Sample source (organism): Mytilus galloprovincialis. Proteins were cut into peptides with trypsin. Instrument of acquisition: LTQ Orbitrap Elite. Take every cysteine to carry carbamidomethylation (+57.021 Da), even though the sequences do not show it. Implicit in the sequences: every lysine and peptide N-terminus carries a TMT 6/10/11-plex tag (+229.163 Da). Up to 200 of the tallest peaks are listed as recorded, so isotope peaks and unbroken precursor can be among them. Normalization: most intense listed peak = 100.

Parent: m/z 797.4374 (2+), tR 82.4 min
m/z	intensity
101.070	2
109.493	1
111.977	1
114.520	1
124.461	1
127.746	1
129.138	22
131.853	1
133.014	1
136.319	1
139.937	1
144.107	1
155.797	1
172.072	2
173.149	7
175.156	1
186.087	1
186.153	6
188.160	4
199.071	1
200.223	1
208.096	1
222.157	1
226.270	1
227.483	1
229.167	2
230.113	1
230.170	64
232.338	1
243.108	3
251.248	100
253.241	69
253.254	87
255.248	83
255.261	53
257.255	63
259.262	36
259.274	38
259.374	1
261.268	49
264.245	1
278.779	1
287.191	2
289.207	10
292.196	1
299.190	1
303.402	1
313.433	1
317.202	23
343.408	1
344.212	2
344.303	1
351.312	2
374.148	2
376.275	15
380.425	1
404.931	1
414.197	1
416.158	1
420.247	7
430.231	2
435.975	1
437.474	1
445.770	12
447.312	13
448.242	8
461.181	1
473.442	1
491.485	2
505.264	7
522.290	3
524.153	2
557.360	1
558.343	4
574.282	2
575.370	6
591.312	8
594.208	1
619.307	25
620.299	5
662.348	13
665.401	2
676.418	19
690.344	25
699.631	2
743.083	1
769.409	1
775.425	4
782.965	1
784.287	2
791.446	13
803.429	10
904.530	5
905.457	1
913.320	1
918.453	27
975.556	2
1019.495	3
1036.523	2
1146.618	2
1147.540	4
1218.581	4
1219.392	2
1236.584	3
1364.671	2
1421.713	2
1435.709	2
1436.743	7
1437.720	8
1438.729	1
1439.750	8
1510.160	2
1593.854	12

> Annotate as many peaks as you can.
376.275 y1+ +K; 447.312 y2+ +A; 575.370 y3+ +Q; 676.418 y4+ +T; 791.446 y5+ +D; 904.530 y6+ +I; 317.202 b1+ +S; 448.242 b2+ +M; 505.264 b3+ +G; 619.307 b4+ +N; 690.344 b5+ +A; 803.429 b6+ +I; 918.453 b7+ +D; 1019.495 b8+ +T; 557.360 y3-H2O+; 558.343 y3-NH3+; 430.231 b2-H2O+; 289.207 a1+; 420.247 a2+; 591.312 a4+; 662.348 a5+; 243.108 int. GNA; 374.148 int. MGNA; 414.197 int. NAID; 101.070 Imm-Q; 230.170 cleaved tag; 129.138 reporter ion

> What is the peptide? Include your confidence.
SMGNAIDTQAK
ID confidence: almost certain